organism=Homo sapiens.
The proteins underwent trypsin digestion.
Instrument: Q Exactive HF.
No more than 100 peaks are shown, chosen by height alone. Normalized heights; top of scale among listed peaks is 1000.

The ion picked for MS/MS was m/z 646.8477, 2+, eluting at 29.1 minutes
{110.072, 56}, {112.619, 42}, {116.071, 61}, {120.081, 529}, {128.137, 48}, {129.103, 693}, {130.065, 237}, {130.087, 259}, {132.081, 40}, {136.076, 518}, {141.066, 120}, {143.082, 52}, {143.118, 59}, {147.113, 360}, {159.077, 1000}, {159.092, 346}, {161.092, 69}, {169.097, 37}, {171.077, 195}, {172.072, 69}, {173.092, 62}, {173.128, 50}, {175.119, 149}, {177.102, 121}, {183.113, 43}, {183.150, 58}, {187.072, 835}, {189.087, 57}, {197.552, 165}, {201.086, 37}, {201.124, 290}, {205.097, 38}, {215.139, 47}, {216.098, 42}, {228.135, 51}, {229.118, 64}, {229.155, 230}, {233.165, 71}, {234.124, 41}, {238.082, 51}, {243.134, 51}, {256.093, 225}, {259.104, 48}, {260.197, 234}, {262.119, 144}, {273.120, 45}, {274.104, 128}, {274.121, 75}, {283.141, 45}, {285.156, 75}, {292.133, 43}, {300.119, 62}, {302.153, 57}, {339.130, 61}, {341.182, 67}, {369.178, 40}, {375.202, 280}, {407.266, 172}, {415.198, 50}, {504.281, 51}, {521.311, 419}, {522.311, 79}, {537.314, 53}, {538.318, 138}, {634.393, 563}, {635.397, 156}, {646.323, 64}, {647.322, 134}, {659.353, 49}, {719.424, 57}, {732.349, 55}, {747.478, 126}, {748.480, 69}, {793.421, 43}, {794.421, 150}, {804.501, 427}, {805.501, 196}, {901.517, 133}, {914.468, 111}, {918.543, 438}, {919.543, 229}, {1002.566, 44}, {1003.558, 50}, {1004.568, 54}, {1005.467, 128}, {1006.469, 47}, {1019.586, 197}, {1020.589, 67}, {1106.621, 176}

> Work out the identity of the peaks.
147.113 is y1; 260.197 is y2; 407.266 is y3; 521.311 is y4; 634.393 is y5; 747.478 is y6; 804.501 is y7; 918.543 is y8; 1019.586 is y9; 1106.621 is y10; 187.072 is b2; 274.104 is b3; 129.103 is y1-H2O; 130.087 is y1-NH3; 504.281 is y4-NH3; 901.517 is y8-NH3; 1002.566 is y9-NH3; 256.093 is b3-H2O; 159.077 is a2; 161.092 is internal ST-CO; 171.077 is internal ST-H2O; 172.072 is internal NG; 189.087 is internal ST; 216.098 is internal TN; 228.135 is internal IN; 234.124 is internal NF-CO; 262.119 is internal NF; 273.120 is internal TNG; 285.156 is internal NGL; 375.202 is internal INF; 120.081 is immonium F; 522.311 is y4 isotope; 635.397 is y5 isotope; 748.480 is y6 isotope; 805.501 is y7 isotope; 919.543 is y8 isotope; 1020.589 is y9 isotope

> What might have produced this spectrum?
DASTNGLINFIK [firm, 99%]

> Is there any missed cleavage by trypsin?
Missed sites: 0.

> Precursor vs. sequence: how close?
Error in ppm: +2.8 (calculated m/z 646.8459).

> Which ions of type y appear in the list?
y1, y2, y3, y4, y5, y6, y7, y8, y9 and y10.